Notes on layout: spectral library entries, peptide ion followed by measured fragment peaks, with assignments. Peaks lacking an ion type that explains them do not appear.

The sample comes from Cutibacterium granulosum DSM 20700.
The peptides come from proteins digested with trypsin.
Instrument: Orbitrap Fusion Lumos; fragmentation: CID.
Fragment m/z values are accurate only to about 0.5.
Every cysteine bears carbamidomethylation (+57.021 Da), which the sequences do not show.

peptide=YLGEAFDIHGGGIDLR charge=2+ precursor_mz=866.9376
277.1 7 b2
288.2 86 y2
403.2 7 y3
573.3 11 y5
630.4 14 y6
636.1 13 y12 2+
681.5 6 b6
687.4 90 y7
688.4 13 y7 isotope
729.1 18 y14 2+
785.7 5 y15 2+
796.4 36 b7
797.3 9 b7 isotope
824.5 100 y8
825.5 27 y8 isotope
857.9 10 parent-H2O 2+
891.5 5 b8-H2O
909.4 8 b8
937.6 59 y9
938.6 12 y9 isotope
1046.5 43 b9
1047.6 16 b9 isotope
1052.6 32 y10
1053.6 8 y10 isotope
1103.6 10 b10
1104.5 5 b10 isotope
1199.7 28 y11
1270.9 14 y12
1271.8 7 y12 isotope
1330.7 5 b13
1445.8 76 b14
1446.8 33 b14 isotope
1456.8 10 y14
1457.7 5 y14 isotope
1558.9 8 b15
1559.7 7 b15 isotope
Confidence in the match: 0.99

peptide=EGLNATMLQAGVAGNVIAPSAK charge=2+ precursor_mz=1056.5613
402.2 100 y4
467.1 14 b5-H2O
473.3 62 y5
474.1 16 y5 isotope
586.4 30 b6 or y6
698.5 41 y15 2+
812.4 32 b8-H2O
856.6 73 y9
927.5 90 y10
928.5 63 y10 isotope
940.6 14 b9-H2O
941.5 29 b9-NH3
1011.6 41 b10-H2O
1026.6 29 y11
1027.7 14 y11 isotope
1029.6 96 b10
1030.6 27 b10 isotope
1083.7 73 y12
1084.7 43 y12 isotope
1154.7 76 y13
1155.7 47 y13 isotope
1185.7 33 b12
1256.7 32 b13
1282.9 36 y14
1395.8 17 y15
1508.9 17 b16-H2O or y16-H2O
1526.9 38 y16
1527.9 23 y16 isotope
1640.0 39 b17
1693.9 16 b18-NH3
1711.1 65 b18
1712.0 44 b18 isotope
Confidence in the match: 0.99

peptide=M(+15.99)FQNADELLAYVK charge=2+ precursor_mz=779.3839
295.2 25 b2
409.2 59 y3
423.2 45 b3
480.3 89 y4
481.1 22 y4 isotope
537.2 25 b4
593.4 37 y5
608.2 54 b5
706.4 30 y6
770.3 20 parent-H2O 2+
835.3 32 b7-NH3
852.4 14 b7
947.5 21 b8-H2O
948.6 13 b8-H2O isotope
950.6 48 y8
965.5 15 b8
1021.7 40 y9
1022.6 23 y9 isotope
1061.5 16 b9-NH3
1078.4 42 b9
1079.6 22 b9 isotope
1135.5 100 y10
1136.6 33 y10 isotope
1149.5 38 b10
1263.7 52 y11
1312.6 22 b11
1313.5 15 b11 isotope
1411.6 24 b12
Confidence in the match: 0.99

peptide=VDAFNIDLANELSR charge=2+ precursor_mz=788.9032
262.1 16 y2
375.2 9 y3
433.1 10 b4
504.3 11 y4
530.3 18 b5-NH3
547.3 9 b5
618.4 53 y5
619.3 8 y5 isotope
643.4 37 b6-NH3
644.4 9 b6-NH3 isotope
660.3 36 b6
661.3 15 b6 isotope
689.4 37 y6
690.3 15 y6 isotope
775.5 14 b7
779.7 36 parent-H2O 2+
802.5 26 y7
860.5 8 a8
871.4 10 b8-NH3
888.5 13 b8
889.7 9 b8 isotope
917.5 100 y8
918.5 34 y8 isotope
959.5 18 b9
960.6 8 b9 isotope
1030.6 35 y9
1031.7 14 y9 isotope
1073.7 10 b10
1144.6 34 y10
1145.8 17 y10 isotope
1315.8 10 b12
Confidence in the match: 0.99

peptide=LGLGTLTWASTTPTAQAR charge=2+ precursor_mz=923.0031
374.3 9 y3
537.5 11 b6-H2O
638.5 8 b7-H2O
643.4 100 y6
644.3 22 y6 isotope
744.4 53 y7
745.3 12 y7 isotope
824.6 32 b8-H2O
842.5 8 b8
845.5 39 y8
846.4 13 y8 isotope
895.6 33 b9-H2O
896.5 22 b9-H2O isotope
913.9 86 parent-H2O 2+
932.6 75 y9
933.6 17 y9 isotope
1003.6 86 y10
1004.6 18 y10 isotope
1083.6 13 b11-H2O
1101.7 15 b11
1184.7 23 b12-H2O
1185.8 10 b12-H2O isotope
1189.7 34 y11
1190.6 18 y11 isotope
1290.7 27 y12
1291.8 15 y12 isotope
1403.9 8 y13
1671.0 16 b17
Confidence in the match: 0.99